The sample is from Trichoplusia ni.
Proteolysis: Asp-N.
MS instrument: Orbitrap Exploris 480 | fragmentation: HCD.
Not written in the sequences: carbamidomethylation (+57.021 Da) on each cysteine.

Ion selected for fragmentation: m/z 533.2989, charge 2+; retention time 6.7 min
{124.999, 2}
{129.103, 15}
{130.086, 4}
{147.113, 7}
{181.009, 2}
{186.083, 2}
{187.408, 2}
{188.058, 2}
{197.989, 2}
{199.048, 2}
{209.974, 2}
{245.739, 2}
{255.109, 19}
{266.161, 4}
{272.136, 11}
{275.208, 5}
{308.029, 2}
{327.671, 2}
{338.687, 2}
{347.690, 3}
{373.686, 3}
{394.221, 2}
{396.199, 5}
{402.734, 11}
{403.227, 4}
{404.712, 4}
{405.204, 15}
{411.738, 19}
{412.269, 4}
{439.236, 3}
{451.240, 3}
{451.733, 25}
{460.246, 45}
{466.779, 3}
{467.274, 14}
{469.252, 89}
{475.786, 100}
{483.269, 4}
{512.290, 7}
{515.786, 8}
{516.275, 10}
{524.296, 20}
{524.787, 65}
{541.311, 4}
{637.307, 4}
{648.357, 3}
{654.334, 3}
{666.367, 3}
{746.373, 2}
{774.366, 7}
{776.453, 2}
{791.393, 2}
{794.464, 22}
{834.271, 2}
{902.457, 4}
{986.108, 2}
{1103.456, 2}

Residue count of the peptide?
8 residues.

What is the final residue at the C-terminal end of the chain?
K, lysine.

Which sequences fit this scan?
* DRPREHKK (prob. 0.99)

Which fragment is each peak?
mz,ion
129.10,y1-H2O
130.09,y1-NH3
147.11,y1
255.11,b2-NH3
266.16,int HK
272.14,b2
275.21,y2
327.67,b5²⁺
396.20,b6²⁺
412.27,y3
451.24,b7-H2O²⁺
451.73,b7-NH3²⁺
460.25,b7²⁺
466.78,y7-H2O²⁺
467.27,y7-NH3²⁺
475.79,y7²⁺
524.30,precursor-H2O²⁺
524.79,precursor-NH3²⁺
541.31,y4
637.31,b5-NH3
648.36,int PREHK
654.33,b5
774.37,b6-NH3
776.45,y6-H2O
791.39,b6
794.46,y6
902.46,b7-NH3

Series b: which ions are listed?
b2, b5, b6 and b7.